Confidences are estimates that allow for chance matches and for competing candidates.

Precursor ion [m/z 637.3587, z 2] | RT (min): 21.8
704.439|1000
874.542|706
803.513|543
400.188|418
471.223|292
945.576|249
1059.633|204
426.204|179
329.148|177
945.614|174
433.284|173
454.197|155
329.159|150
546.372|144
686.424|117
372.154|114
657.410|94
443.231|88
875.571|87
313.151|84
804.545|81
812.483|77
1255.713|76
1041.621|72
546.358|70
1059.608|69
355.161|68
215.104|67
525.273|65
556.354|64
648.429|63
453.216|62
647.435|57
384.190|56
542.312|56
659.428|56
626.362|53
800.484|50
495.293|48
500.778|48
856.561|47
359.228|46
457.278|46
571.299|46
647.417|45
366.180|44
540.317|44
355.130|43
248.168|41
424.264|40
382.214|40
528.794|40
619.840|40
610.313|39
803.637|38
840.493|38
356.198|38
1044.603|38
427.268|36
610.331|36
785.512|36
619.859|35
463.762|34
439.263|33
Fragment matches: 433.284 [y3] | 546.358 [y4] | 647.417 [y5] | 704.439 [y6] | 803.513 [y7] | 874.542 [y8] | 945.576 [y9] | 1059.608 [y10] | 215.104 [b2] | 329.148 [b3] | 400.188 [b4] | 471.223 [b5] | 686.424 [y6-H2O] | 1041.621 [y10-H2O] | 453.216 [b5-H2O] | 454.197 [b5-NH3] | 443.231 [a5] | 356.198 [internal VNAA] | 457.278 [internal GTIK(+57.02)]
Best hit: DVNAAVGTIK(+57.02)TK
Certainty: moderate, 70%
Other contenders: other (very low, 30%)

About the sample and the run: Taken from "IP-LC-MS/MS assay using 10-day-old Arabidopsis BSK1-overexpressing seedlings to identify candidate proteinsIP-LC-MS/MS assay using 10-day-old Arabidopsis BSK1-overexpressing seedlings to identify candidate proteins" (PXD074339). Sample origin: Arabidopsis thaliana. Experimental condition: material: seedlings; time: 10 days; extract: anti-GFP immunoprecipitation. Cleaved with trypsin. MS/MS on timsTOF Pro, fragmentation by CID.